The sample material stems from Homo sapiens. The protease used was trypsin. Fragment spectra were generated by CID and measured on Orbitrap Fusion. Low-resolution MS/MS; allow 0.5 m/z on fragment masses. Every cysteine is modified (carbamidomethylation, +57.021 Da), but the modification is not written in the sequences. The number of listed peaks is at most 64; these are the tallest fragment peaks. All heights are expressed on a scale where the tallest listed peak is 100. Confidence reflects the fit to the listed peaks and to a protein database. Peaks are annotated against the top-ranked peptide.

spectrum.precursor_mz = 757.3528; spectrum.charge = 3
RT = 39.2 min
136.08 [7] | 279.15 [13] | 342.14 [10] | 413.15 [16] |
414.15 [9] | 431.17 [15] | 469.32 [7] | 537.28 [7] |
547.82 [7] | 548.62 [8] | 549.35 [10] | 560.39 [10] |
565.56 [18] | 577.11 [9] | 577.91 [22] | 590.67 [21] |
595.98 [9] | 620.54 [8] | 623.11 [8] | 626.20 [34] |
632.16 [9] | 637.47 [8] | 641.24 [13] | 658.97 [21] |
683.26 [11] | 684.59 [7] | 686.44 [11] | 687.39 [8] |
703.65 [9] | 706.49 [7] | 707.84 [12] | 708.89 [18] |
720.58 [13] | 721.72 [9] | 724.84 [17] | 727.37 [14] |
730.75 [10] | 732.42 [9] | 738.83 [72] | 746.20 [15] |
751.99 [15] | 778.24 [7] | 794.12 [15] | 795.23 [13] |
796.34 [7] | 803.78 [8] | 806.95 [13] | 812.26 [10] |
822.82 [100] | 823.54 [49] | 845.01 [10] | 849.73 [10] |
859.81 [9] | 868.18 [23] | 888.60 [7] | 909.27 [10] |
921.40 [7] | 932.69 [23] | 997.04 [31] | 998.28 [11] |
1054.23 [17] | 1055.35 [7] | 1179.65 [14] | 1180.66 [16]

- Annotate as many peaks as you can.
  469.32 [y4], 637.47 [y6], 1179.65 [y11], 590.67 [y11^2+], 626.20 [y12^2+], 738.83 [y14^2+], 1054.23 [y19^2+], 279.15 [b2], 537.28 [b4], 658.97 [b11^2+], 620.54 [y6-NH3], 720.58 [y7-H2O], 794.12 [y15-H2O^2+], 778.24 [b6-NH3]

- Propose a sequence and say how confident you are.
  YDEEEEPQAPQESTPAPPKK 0.99

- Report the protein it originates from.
  ATP-dependent RNA helicase DDX39A (DDX39A, O00148), residues 13 to 32.

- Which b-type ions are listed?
  b2, b4 and b11.

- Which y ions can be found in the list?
  y4, y6, y11, y12, y14 and y19.

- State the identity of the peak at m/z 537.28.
  m/z 537.28 represents b4, namely the first 4 residues (YDEE), charge 1+.